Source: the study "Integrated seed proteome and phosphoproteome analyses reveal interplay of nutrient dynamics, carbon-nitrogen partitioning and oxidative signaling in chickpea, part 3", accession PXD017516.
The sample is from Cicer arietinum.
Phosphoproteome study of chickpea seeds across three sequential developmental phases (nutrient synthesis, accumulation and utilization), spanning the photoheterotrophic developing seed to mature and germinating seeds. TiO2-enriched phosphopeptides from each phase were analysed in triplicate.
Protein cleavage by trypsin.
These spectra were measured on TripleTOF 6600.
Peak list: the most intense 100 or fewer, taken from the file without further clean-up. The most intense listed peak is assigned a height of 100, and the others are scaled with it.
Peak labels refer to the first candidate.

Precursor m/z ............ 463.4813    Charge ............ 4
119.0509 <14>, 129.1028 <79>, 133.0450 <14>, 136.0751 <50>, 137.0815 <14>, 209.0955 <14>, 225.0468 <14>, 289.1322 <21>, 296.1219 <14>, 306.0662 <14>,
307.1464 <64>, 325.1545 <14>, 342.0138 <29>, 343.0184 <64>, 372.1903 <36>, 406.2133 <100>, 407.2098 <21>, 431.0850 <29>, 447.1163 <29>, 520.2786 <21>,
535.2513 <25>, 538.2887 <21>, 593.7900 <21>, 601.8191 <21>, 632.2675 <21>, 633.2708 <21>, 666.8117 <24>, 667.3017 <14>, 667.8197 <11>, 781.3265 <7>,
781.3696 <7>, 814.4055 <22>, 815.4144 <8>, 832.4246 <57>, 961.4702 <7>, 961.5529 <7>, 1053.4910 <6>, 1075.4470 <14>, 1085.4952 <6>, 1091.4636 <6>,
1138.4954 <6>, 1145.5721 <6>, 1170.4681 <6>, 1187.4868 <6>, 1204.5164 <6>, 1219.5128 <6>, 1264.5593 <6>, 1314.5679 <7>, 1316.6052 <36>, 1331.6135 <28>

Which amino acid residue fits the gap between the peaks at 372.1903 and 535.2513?
Gap 163.0610: tyrosine (Y), residue mass 163.0633.

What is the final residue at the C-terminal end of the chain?
K (lysine).

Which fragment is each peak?
129.10 [y1-18], 133.05 [imm(C(cam))], 136.08 [imm(Y)], 289.13 [y2-18], 307.15 [y2], 325.15 [b5^2], 372.19 [b3], 406.21 [y3], 535.25 [b4], 601.82 [y10^2], 632.27 [b5-17], 666.81 [b11^2], 814.41 [y7-18], 815.41 [y7-18 isotope], 832.42 [y7]

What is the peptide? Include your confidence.
KNEYNQNKPTDIVC(cam)K
Estimated probability: 99%

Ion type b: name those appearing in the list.
b3, b4, b5 and b11.